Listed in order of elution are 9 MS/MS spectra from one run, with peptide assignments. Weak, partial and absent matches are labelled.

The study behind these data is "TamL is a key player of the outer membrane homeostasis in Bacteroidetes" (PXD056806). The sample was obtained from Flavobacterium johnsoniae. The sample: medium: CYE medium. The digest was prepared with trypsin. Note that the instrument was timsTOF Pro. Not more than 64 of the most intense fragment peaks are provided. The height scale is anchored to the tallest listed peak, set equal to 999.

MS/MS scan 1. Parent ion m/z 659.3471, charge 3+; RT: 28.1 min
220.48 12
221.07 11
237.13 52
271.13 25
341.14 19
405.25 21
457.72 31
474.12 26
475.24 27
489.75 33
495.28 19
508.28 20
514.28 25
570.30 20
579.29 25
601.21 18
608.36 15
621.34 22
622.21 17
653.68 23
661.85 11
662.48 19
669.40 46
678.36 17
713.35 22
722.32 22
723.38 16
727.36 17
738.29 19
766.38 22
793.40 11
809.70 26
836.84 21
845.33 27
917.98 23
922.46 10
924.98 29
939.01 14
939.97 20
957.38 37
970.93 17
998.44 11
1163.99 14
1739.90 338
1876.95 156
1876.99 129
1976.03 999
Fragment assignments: y10++ 514.28 | y13++ +RGD 678.36 | y17 1739.90 | y18 +H 1876.95 | b2 +VH 237.13 | b6 621.34 | b9++ +RGD 475.24 | b11++ +HA 579.29 | b11-H2O++ 570.30 | b14-H2O++ 727.36 | prec-NH3+++ 653.68 | prec 1976.03
Candidate: VHGVLDRGDHANISTGISK, probable, 90%

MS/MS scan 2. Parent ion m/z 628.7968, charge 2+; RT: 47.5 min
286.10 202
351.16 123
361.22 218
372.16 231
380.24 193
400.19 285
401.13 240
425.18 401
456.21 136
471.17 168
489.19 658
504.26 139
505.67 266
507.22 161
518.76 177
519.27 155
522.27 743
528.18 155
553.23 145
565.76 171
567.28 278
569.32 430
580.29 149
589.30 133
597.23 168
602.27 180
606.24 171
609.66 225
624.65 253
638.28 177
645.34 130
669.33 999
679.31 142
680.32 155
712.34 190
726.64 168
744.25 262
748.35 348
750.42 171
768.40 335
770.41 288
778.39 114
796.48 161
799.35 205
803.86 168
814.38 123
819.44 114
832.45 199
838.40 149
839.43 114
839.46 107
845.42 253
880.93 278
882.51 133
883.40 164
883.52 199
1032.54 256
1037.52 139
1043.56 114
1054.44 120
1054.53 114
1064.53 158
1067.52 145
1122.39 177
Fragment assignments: y6 522.27 | y7 +F 669.33 | y8 +V 768.40 | y9 +A 839.43 | y11 +TN 1054.53 | b5 489.19 | b3-H2O 286.10 | b4-NH3 401.13
Candidate: DSTNAVFFGGGGK, probable, 90%

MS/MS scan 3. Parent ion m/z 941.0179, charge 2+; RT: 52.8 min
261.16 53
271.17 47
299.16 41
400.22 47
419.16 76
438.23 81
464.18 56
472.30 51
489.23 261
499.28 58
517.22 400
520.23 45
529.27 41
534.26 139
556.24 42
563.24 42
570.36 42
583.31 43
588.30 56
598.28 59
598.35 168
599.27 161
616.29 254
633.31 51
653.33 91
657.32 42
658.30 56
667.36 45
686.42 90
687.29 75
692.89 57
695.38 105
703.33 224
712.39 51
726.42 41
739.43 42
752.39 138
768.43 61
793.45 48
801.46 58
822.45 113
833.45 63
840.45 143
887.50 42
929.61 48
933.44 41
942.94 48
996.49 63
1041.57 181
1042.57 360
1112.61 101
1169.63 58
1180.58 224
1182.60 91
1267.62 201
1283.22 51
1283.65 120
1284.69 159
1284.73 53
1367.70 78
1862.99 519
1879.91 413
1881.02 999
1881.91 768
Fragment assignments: y6 686.42 | y8 +SN 887.50 | y10 +PG 1041.57 | y11 +A 1112.61 | y12 +G 1169.63 | y13 +N 1283.65 | b5 400.22 | b6 +V 499.28 | b7 +V 598.35 | b8 +N 712.39 | b10 +GA 840.45 | y2-NH3 271.17 | b8-NH3 695.38 | b9-NH3 752.39 | b10-H2O 822.45 | a7 570.36 | prec 1881.02
Candidate: AAGVTVVNGAPGSNPTVTIR, probable, 90%
Apparently also in the isolation window: SSENVVSPSYLSVSADNK, 2+, precursor 941.96. Ions: y2 261.16 | b6 616.29 | b7 703.33 | y11 1180.58 | y12 1267.62

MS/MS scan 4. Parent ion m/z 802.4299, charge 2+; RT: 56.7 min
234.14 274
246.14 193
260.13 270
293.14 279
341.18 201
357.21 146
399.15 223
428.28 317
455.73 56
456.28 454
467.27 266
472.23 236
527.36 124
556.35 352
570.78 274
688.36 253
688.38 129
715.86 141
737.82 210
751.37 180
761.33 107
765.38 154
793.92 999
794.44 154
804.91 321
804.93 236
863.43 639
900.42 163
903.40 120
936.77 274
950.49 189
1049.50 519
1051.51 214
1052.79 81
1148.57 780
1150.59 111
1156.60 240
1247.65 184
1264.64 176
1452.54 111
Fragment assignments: y8 863.43 | y9 +W 1049.50 | y10 +V 1148.57 | y11 +V 1247.65 | y12++ +K 688.36 | b3 +LDK 357.21 | b4 +V 456.28 | b10 1156.60 | prec-NH3++ 793.92
Candidate: LDKVVWTANEFGPK, probable, 90%

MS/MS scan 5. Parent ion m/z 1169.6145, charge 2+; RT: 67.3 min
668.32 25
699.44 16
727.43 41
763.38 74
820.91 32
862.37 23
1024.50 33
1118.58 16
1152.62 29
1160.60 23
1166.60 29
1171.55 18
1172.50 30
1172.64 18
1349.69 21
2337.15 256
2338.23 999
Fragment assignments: y12 1349.69 | b7 727.43 | b10 +YVY 1152.62 | a7 699.44 | prec-H2O++ 1160.60 | prec 2338.23
Candidate: KPTLSSLYVYPLDNATVNQSK, possible, 60%; alternatively other, possible, 40%

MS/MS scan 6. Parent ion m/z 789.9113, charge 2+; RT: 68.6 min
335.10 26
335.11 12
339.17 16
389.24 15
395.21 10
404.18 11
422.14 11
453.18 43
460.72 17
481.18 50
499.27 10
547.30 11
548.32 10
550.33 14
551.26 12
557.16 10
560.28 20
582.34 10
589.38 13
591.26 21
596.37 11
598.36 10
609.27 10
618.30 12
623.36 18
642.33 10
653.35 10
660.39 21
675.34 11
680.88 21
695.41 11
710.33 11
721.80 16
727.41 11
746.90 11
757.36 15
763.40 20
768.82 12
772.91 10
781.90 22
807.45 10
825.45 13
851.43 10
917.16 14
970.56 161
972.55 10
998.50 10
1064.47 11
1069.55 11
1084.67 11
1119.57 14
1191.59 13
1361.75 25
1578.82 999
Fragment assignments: y3 +LEK 389.24 | y5 +SA 547.30 | y6 +L 660.39 | y9 +PNV 970.56 | y11++ +FK 623.36 | y12++ +D 680.88 | b4 481.18 | b5 +K 609.27 | b10 1119.57 | b10++ 560.28 | b5-H2O 591.26 | a4 453.18 | prec 1578.82
Candidate: SMDFKPNVLSALEK, confident, 99%

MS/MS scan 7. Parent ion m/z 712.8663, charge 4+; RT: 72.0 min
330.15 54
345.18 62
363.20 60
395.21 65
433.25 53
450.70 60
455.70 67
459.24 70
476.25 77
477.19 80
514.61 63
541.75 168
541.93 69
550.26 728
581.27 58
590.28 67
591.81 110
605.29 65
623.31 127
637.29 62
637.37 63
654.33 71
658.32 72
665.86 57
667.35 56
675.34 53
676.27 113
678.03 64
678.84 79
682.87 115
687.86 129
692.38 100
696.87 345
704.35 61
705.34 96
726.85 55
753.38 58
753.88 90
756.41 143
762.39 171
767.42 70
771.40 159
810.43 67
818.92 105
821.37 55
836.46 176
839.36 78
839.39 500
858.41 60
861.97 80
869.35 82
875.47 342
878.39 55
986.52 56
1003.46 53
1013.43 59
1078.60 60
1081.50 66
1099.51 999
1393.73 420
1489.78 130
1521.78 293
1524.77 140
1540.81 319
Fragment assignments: y4 476.25 | y5 +F 623.31 | y7 +SE 839.39 | y9 +PY 1099.51 | y9++ 550.26 | b8 836.46 | b10 +NK 1078.60 | b13++ +NEA 696.87 | b15++ +FP 818.92 | b16++ +I 875.47 | y3-NH3 345.18 | y5-H2O 605.29 | y7-H2O 821.37 | y9-H2O 1081.50 | y9-NH3++ 541.75 | b13-H2O++ 687.86 | b14-H2O 1521.78 | b15-NH3++ 810.43
Candidate: LAFKGFTANKNEAFPIPYSEFNNTK, probable, 90%

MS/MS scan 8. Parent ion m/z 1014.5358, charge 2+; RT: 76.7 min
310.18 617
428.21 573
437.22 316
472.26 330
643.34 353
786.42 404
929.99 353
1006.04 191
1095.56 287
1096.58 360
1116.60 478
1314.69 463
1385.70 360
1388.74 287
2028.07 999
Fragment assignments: y2 +YK 310.18 | y11 1314.69 | y12 +A 1385.70 | b7 643.34 | b12-H2O 1095.56 | b12-NH3 1096.58 | prec 2028.07
Candidate: LGQSSGIAAQSLEYVLTYK, possible, 60%; alternatively other, possible, 40%

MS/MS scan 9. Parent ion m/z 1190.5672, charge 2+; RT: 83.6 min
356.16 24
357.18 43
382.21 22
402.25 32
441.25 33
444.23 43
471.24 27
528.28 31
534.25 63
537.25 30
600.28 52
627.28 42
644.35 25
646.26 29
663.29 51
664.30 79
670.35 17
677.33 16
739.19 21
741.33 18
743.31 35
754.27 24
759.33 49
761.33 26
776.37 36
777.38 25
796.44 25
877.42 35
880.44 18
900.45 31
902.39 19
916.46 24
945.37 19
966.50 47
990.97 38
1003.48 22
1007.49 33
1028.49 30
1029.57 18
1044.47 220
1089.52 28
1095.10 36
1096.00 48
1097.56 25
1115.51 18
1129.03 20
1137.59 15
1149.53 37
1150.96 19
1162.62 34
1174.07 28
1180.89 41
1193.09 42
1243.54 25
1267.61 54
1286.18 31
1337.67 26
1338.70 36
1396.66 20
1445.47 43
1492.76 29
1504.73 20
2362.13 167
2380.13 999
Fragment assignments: y4 534.25 | y5 +E 663.29 | y6 +L 776.37 | y7 +T 877.42 | y9 +LF 1137.59 | y13 1492.76 | y17++ 990.97 | b7 759.33 | b10 +EGV 1044.47 | b11 +A 1115.51 | y5-NH3 646.26 | b6-NH3 627.28 | b7-H2O 741.33 | prec 2380.13
Candidate: GVDQLMDEGVAQLFTLEMNNR, confident, 99%